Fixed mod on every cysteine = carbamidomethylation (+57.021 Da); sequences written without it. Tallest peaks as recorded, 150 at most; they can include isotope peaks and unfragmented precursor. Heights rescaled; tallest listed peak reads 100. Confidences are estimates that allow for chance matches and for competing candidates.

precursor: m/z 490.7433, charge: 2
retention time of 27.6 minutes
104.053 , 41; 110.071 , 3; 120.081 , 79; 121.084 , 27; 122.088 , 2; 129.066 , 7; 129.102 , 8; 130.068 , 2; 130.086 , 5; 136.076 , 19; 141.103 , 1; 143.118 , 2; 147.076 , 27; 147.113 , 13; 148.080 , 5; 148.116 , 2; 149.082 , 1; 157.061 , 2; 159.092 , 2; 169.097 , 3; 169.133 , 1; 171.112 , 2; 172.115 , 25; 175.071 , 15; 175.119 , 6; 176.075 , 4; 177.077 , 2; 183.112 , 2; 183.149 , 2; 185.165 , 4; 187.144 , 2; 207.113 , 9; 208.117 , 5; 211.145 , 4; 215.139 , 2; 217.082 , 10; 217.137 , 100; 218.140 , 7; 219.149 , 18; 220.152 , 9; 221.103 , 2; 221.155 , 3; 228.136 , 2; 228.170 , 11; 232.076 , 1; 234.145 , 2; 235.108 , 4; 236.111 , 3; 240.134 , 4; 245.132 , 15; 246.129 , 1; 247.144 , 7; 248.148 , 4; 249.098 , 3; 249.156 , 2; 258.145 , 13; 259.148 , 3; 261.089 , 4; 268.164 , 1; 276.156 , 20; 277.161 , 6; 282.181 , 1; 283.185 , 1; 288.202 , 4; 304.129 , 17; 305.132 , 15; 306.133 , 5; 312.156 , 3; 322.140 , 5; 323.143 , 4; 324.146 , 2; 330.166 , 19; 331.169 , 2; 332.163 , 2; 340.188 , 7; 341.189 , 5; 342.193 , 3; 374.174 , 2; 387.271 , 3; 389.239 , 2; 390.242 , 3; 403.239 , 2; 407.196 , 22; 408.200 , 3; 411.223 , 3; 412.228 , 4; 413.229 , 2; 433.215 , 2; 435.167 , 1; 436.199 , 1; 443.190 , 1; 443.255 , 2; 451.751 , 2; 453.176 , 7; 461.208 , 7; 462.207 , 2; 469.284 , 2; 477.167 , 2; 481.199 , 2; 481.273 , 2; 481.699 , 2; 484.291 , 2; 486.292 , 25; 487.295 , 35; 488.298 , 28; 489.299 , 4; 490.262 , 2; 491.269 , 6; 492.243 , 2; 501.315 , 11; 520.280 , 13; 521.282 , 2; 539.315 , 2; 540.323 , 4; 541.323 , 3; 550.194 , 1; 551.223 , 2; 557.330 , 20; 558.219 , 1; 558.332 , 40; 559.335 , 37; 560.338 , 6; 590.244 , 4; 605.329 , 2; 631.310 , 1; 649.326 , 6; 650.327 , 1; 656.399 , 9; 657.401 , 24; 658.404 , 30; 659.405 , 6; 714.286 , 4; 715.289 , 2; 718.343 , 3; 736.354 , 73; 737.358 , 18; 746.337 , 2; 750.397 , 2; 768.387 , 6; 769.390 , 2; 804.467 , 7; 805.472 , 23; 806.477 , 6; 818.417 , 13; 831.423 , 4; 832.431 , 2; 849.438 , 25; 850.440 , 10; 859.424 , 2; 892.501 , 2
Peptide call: MLSEIMEK - confident, 99%
Elemental formula: C41H73N9O14S2; Error: +0.2 ppm; Matched intensity: 35%; Backbone bonds with an ion: 7 of 7; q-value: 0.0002; Observed mass: 979.472 Da; Residues whose order the peaks leave open: none
Assigned peaks:
a2: 217.14
y6: 736.35
immonium M: 104.05
y7: 849.44
y3: 407.20
y2: 276.16
int LSE: 330.17
y6 isotope: 737.36
b2: 245.13
y4: 520.28
y1: 147.11
y2-H2O: 258.15
y7 isotope: 850.44
y1-H2O: 129.10
a2 isotope: 218.14
b4: 461.21
y5: 649.33
y2 isotope: 277.16
y1-NH3: 130.09
y7-H2O: 831.42
y2-H2O isotope: 259.15
int LSE-H2O: 312.16
y6-H2O: 718.34
y3 isotope: 408.20
y4 isotope: 521.28
int LSE isotope: 331.17
int EIM: 374.17
b3: 332.16
b4 isotope: 462.21
y1 isotope: 148.12
y7-H2O isotope: 832.43
y5 isotope: 650.33
y5-H2O: 631.31
Probably mixed in: SSFVAPLEK/2 at m/z 489.27, with b2 175.07, b3 322.14, y3 389.24, y4 486.29, b5 492.24, y5 557.33, y6 656.40

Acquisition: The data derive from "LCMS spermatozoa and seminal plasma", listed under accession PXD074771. The sample originates from Equus caballus. Experimental condition: material: seminal plasma. The protein sample was treated with trypsin for digestion. The fragmentation method was HCD, and the measurements were made on Q Exactive HF.